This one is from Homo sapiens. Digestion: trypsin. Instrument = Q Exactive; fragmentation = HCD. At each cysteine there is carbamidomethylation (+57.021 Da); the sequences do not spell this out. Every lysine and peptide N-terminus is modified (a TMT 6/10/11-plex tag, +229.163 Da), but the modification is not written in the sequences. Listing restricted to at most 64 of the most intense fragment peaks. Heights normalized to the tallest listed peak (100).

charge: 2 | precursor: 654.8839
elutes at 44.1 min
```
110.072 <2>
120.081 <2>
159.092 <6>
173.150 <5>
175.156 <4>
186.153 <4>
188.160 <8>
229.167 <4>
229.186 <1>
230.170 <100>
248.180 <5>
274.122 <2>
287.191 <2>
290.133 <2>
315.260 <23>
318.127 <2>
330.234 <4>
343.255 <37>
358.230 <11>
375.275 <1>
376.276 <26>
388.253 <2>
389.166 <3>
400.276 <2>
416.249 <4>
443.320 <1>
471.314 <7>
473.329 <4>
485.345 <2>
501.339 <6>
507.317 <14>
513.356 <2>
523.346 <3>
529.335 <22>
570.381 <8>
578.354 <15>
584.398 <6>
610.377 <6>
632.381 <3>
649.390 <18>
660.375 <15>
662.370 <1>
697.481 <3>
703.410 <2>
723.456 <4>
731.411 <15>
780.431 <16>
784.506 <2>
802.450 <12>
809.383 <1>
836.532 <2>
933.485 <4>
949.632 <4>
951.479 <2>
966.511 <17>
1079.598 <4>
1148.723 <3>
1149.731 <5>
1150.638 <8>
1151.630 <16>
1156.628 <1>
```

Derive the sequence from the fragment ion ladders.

Charge 2+ and m/z 654.8839 put the neutral mass of the precursor at 1307.753 Da.

y series read C-terminus first; origin at water plus a proton (19.018):
y1 376.276: +357.258 = K(+229.16)
y2 507.317: +131.041 = M
y3 578.354: +71.037 = A
y4 649.390: +71.036 = A
y5 780.431: +131.041 = M
y6 966.511: +186.080 = W
Spacing between the final y ion and MH+: 342.25 = L/I with the terminal +229.16

b ions: N-terminus first, starting mass one proton (1.007):
b1 343.255: +342.248 = L/I with the terminal +229.16
b2 529.335: +186.080 = W
b3 660.375: +131.040 = M
b4 731.411: +71.036 = A
b5 802.450: +71.039 = A
b6 933.485: +131.035 = M
Delta mass, final b ion to full peptide (MH+ minus water): 357.26 = K(+229.16)

LWMAAMK matches; calculated mass 1307.750 Da. The ladders do not distinguish L from I.

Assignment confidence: 99%
Peak labels:
y1: 376.276
y2: 507.317
y3: 578.354
y4: 649.390
y5: 780.431
y6: 966.511
b1: 343.255
b2: 529.335
b3: 660.375
b4: 731.411
b5: 802.450
b6: 933.485
a1: 315.260
a2: 501.339
a3: 632.381
internal MAA: 274.122
internal WM-CO: 290.133
internal WM: 318.127
internal WMA: 389.166
imm(W): 159.092
cleaved tag: 230.170